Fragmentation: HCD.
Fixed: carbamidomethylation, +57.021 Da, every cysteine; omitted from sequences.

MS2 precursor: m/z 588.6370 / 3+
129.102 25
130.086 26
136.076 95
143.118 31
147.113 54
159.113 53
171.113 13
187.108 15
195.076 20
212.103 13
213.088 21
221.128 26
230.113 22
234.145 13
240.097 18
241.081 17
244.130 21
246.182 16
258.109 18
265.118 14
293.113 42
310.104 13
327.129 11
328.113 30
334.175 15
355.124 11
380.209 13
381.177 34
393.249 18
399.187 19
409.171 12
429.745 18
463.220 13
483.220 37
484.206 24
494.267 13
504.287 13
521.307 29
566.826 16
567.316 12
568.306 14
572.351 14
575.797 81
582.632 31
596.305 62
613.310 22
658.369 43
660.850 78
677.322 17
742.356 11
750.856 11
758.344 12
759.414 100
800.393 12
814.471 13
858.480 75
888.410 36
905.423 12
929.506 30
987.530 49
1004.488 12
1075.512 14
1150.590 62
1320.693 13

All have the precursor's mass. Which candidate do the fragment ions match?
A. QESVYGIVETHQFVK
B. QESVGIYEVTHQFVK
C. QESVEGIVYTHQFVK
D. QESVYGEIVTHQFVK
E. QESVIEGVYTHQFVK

Choose B, QESVGIYEVTHQFVK.

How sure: very high, 99%
Annotated peaks:
mz,ion
147.113,y1
246.182,y2
393.249,y3
521.307,y4
658.369,y5
759.414,y6
380.209,y6 2+
858.480,y7
429.745,y7 2+
987.530,y8
494.267,y8 2+
1150.590,y9
575.797,y9 2+
1320.693,y11
660.850,y11 2+
258.109,b2
129.102,y1-H2O
130.086,y1-NH3
504.287,y4-NH3
240.097,b2-H2O
241.081,b2-NH3
327.129,b3-H2O
328.113,b3-NH3
483.220,b5-H2O
484.206,b5-NH3
596.305,b6-H2O
888.410,b8-H2O
677.322,b12-H2O 2+
750.856,b13-H2O 2+
800.393,b14-H2O 2+
230.113,a2
582.632,prec-H2O 3+
143.118,internal GI-CO
159.113,internal SV-CO
171.113,internal GI
187.108,internal SV
244.130,internal SVG
265.118,internal YE-CO
293.113,internal YE
334.175,internal GIY
463.220,internal GIYE
136.076,Y immonium